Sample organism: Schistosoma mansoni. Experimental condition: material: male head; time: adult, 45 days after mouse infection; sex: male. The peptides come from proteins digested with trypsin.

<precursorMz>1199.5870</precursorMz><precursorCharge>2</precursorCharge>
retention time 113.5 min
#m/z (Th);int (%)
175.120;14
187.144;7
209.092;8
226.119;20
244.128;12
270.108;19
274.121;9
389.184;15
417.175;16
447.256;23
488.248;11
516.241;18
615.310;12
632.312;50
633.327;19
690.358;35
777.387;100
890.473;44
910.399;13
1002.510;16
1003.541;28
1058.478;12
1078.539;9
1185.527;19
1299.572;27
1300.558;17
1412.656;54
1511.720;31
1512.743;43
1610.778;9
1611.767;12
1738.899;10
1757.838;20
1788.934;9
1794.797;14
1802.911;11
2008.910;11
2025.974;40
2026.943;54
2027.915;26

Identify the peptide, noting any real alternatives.
* DKKPGDFVVLNQFYDNTQNR - near certain

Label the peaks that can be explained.
- 2026.94: y17
- 1412.66: y11
- 632.31: y5
- 1511.72: y12
- 1299.57: y10
- 1757.84: y14
- 226.12: b2-H2O
- 1185.53: y9
- 270.11: int PGD
- 516.24: int PGDFV
- 417.18: int PGDF
- 175.12: y1
- 910.40: y7
- 615.31: int PGDFVV
- 244.13: b2
- 1610.78: y13

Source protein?
S-methyl-5'-thioadenosine phosphorylase (G4VP86), residues 95 to 114; number of other genes with the same peptide: 1.

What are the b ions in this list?
b2.

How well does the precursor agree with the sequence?
Expected m/z 1199.5929; deviation -4.9 ppm.